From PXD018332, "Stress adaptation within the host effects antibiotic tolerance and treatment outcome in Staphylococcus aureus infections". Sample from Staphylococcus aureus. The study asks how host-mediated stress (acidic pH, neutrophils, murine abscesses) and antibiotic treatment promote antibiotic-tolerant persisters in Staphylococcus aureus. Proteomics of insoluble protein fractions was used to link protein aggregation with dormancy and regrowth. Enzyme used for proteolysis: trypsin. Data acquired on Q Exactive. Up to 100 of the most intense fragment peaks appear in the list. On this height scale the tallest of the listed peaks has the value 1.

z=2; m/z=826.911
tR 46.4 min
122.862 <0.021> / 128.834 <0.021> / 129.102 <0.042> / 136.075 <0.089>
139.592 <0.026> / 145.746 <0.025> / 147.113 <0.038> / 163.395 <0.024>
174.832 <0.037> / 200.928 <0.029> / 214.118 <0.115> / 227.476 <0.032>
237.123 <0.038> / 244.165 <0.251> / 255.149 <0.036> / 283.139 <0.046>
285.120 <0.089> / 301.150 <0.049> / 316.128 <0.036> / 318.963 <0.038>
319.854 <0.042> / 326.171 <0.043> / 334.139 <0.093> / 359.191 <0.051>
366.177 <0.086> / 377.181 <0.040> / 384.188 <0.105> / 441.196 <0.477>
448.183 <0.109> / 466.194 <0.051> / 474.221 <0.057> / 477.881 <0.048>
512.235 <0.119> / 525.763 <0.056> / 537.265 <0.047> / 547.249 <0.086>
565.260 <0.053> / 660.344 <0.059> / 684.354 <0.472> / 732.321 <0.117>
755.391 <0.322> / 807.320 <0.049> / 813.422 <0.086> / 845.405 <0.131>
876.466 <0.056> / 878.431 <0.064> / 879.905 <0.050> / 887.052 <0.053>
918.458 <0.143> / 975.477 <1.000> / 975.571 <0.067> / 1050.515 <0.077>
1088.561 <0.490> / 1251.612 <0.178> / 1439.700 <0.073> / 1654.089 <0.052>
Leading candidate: VNSTYIGYAPIDDPK, 99%
Modifications: none
Molecular formula: C75H113N17O25
Calculated mass: 1651.8094 Da
Share of listed intensity explained: 69%
Bond coverage: 12 of 14
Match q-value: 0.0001
Measured neutral mass: 1651.807 Da
Stretches of unproven order: V1-N2, P10-I11
Peak annotations: y1 +K 147.113 | y2 +P 244.165 | y3 +D 359.191 | y4 +D 474.221 | y6 +PI 684.354 | y7 +A 755.391 | y8 +Y 918.458 | y9 +G 975.477 | y10 +I 1088.561 | y11 +Y 1251.612 | y13 +ST 1439.700 | b2 +VN 214.118 | b3 +S 301.150 | b5 +TY 565.260 | y1-H2O 129.102 | b3-H2O 283.139 | b4-H2O 384.188 | b5-H2O 547.249 | a5 537.265 | int. PID 326.171 | int. PIDD 441.196 | int. NSTY 466.194 | imm. Y 136.075